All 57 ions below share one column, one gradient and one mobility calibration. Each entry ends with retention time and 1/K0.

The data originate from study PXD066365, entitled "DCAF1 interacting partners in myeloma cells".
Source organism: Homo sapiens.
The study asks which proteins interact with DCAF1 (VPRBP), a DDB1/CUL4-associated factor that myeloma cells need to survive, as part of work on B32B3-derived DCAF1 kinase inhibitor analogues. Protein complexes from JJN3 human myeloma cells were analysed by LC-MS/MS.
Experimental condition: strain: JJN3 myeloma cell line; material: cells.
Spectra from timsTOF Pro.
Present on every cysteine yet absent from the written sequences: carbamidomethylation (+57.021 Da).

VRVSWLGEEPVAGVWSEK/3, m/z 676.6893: 91.6 min, 1/K0 0.846
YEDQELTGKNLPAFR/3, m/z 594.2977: 68.3 min, 1/K0 0.866
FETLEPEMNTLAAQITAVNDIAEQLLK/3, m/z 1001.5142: 119.0 min, 1/K0 1.183
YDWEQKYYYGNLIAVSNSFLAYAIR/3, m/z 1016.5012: 114.0 min, 1/K0 1.050
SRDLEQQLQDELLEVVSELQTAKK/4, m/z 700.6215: 113.8 min, 1/K0 0.884
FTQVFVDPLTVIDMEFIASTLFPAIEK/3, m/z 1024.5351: 119.2 min, 1/K0 1.193
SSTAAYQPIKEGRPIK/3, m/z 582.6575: 39.8 min, 1/K0 0.840
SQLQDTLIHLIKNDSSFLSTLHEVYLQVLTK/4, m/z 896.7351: 118.7 min, 1/K0 1.022
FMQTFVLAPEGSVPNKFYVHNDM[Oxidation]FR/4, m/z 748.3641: 92.5 min, 1/K0 0.980
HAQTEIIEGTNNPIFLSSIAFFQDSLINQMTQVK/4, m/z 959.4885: 117.6 min, 1/K0 1.126
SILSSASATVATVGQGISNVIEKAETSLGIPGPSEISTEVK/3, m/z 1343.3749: 118.9 min, 1/K0 1.410
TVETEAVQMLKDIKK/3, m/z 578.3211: 81.5 min, 1/K0 0.828
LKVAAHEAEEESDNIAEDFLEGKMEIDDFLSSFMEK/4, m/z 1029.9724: 116.8 min, 1/K0 0.979
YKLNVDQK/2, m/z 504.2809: 34.3 min, 1/K0 0.817
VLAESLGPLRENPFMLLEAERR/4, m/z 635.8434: 99.9 min, 1/K0 0.877
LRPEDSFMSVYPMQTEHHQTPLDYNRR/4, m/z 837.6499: 75.7 min, 1/K0 1.009
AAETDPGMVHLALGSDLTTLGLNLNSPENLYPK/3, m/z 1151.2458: 108.4 min, 1/K0 1.136
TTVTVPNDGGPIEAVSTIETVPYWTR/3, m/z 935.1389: 105.6 min, 1/K0 1.043
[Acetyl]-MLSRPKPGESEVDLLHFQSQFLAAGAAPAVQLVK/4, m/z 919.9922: 106.5 min, 1/K0 1.118
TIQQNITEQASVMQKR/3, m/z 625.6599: 58.9 min, 1/K0 0.881
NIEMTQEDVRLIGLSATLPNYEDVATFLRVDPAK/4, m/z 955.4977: 110.9 min, 1/K0 1.103
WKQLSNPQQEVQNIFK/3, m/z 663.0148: 85.0 min, 1/K0 0.843
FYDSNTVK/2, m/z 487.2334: 37.5 min, 1/K0 0.820
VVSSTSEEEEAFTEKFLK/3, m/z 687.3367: 84.7 min, 1/K0 0.921
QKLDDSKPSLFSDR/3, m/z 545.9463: 47.2 min, 1/K0 0.775
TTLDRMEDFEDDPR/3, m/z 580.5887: 64.7 min, 1/K0 0.815
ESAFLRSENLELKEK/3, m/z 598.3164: 57.9 min, 1/K0 0.837
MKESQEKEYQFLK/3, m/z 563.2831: 43.7 min, 1/K0 0.814
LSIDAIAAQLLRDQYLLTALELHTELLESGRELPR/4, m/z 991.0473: 116.7 min, 1/K0 1.129
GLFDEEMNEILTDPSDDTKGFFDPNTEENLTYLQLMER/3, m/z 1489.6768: 114.9 min, 1/K0 1.227
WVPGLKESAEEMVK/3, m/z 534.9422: 71.1 min, 1/K0 0.837
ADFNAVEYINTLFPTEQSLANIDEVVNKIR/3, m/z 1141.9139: 116.7 min, 1/K0 1.097
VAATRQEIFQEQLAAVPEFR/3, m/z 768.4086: 89.9 min, 1/K0 0.883
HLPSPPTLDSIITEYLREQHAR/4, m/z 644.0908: 99.0 min, 1/K0 0.887
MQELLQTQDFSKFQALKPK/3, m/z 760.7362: 84.8 min, 1/K0 0.985
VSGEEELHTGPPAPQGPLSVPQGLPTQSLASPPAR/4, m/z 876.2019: 89.9 min, 1/K0 1.014
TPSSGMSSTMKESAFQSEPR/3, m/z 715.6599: 52.7 min, 1/K0 0.899
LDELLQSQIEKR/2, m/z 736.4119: 84.6 min, 1/K0 1.009
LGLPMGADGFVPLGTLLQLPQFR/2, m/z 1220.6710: 118.5 min, 1/K0 1.291
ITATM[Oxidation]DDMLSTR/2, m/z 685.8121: 54.0 min, 1/K0 0.942
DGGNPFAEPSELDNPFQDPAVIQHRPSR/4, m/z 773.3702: 91.1 min, 1/K0 0.914
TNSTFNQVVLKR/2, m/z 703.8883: 48.5 min, 1/K0 0.966
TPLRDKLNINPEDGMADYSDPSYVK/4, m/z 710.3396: 79.1 min, 1/K0 0.913
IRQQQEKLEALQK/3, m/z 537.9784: 34.9 min, 1/K0 0.790
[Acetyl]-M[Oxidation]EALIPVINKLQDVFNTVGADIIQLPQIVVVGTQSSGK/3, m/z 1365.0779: 119.2 min, 1/K0 1.369
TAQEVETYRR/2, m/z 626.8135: 14.1 min, 1/K0 0.914
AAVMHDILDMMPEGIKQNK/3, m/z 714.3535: 89.5 min, 1/K0 0.952
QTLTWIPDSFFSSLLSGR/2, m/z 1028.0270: 116.7 min, 1/K0 1.181
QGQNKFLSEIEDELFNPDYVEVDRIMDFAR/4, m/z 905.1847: 115.0 min, 1/K0 1.046
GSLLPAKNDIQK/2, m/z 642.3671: 43.8 min, 1/K0 0.945
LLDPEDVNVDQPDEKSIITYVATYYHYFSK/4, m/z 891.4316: 110.8 min, 1/K0 1.073
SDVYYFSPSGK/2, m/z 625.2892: 61.4 min, 1/K0 0.893
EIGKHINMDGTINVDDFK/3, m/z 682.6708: 73.1 min, 1/K0 0.850
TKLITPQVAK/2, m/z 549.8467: 39.7 min, 1/K0 0.854
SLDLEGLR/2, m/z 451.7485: 65.7 min, 1/K0 0.820
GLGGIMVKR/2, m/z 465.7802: 42.0 min, 1/K0 0.822
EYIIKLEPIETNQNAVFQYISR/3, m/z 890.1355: 101.6 min, 1/K0 0.963